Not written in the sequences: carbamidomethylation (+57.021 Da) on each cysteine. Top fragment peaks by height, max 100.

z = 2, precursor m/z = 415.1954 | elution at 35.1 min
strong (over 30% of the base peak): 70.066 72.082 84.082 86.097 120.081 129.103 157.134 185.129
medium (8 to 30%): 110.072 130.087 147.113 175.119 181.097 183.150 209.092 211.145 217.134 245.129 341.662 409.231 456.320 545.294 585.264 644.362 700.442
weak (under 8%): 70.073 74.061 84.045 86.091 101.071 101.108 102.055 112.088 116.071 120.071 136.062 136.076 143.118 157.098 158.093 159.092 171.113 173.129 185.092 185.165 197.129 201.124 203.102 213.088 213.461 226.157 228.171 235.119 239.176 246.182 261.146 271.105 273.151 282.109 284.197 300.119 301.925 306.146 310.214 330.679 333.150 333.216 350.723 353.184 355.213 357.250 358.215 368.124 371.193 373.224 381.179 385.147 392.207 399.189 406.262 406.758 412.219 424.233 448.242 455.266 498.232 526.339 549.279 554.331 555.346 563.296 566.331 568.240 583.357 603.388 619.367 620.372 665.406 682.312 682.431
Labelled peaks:
271.11: y2 +HD
385.15: y3 +N
498.23: y4 +I
585.26: y5 +S
682.31: y6 +P
341.66: y6^2
245.13: b2 +FP
368.12: y3-NH3
568.24: y5-NH3
333.15: y6-NH3^2
217.13: a2
412.22: int. PSIN
549.28: int. PSINH
70.07: imm(P)
86.10: imm(L/I)
110.07: imm(H)
120.08: imm(F)
Likeliest peptide: FPSINHD
Confidence: good
Modified residues: none | Theoretical neutral mass: 828.3766 Da | Backbone bonds with an ion: 5 of 6 | Source protein: CTP synthase 1 (CTPS1, P17812) | Residues: 585-591 | Organism: Homo sapiens | Precursor neutral mass: 828.376 Da

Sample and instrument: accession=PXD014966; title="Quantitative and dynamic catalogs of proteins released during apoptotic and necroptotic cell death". Sample species: Homo sapiens. Experimental condition: treatment: vehicle (DMSO); time: 7 h; method: label-free. The proteins underwent trypsin digestion. The method of fragmentation was HCD.